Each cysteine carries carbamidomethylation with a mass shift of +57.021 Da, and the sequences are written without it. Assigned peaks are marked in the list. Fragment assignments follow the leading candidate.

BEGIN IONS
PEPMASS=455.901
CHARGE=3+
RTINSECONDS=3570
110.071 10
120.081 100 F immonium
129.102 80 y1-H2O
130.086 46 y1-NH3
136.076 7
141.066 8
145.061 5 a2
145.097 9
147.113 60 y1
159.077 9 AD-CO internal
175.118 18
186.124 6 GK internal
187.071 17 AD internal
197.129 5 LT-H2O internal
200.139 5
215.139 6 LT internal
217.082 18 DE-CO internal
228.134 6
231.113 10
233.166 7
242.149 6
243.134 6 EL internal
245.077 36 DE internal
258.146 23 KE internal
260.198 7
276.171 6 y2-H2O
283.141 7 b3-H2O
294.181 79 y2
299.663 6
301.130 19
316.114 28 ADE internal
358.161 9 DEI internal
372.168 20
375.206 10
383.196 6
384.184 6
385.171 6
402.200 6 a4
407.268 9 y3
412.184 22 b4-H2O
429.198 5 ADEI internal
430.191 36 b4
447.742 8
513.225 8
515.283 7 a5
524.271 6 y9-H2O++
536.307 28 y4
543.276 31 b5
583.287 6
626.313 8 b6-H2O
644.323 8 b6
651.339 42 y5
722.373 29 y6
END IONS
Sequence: DGKELTADEIFK [99%]
PTMs: none
Molecular formula: C60H96N14O22
Share of listed intensity explained: 81%
Observed mass: 1364.681 Da
Residues whose order the peaks leave open: D1-E4

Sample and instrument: Species: Solanum lycopersicum. Conditions of this sample: strain: Micro-Tom; material: stamens from 10 mm floral buds. Proteins were proteolysed with trypsin. The instrument was Q Exactive.